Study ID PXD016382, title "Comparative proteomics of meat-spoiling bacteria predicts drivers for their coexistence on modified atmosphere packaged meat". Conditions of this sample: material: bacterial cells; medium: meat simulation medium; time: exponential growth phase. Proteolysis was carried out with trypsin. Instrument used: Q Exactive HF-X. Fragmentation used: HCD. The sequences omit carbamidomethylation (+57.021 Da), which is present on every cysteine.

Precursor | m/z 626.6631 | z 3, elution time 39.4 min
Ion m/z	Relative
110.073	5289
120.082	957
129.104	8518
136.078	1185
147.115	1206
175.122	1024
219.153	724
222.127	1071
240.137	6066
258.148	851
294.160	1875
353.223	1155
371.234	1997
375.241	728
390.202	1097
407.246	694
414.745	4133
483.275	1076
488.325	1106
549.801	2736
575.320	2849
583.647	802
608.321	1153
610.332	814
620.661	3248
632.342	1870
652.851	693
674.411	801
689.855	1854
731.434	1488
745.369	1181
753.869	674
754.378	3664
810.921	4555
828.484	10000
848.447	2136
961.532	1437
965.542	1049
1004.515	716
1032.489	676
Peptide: EKIEDNPSHPGWLVTR, 99%
Mods: none; Chemical formula: C83H128N24O26; Theoretical neutral mass: 1876.9432 Da; Share of listed intensity explained: 67%; Bonds covered: 13 of 15; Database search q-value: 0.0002; Taxon: Carnobacterium maltaromaticum; Residues whose order the peaks leave open: P7-S8, V14-T15
Peak annotations:
* 175.122 = y1
* 375.241 = y3
* 488.325 = y4
* 674.411 = y5
* 731.434 = y6
* 828.484 = y7
* 414.745 = y7++
* 965.542 = y8
* 483.275 = y8++
* 575.320 = y10++
* 632.342 = y11++
* 689.855 = y12++
* 754.378 = y13++
* 810.921 = y14++
* 583.647 = y15+++
* 258.148 = b2
* 371.234 = b3
* 745.369 = y13-H2O++
* 240.137 = b2-H2O
* 353.223 = b3-H2O
* 1032.489 = b9-H2O
* 620.661 = parent-H2O+++
* 110.073 = imm H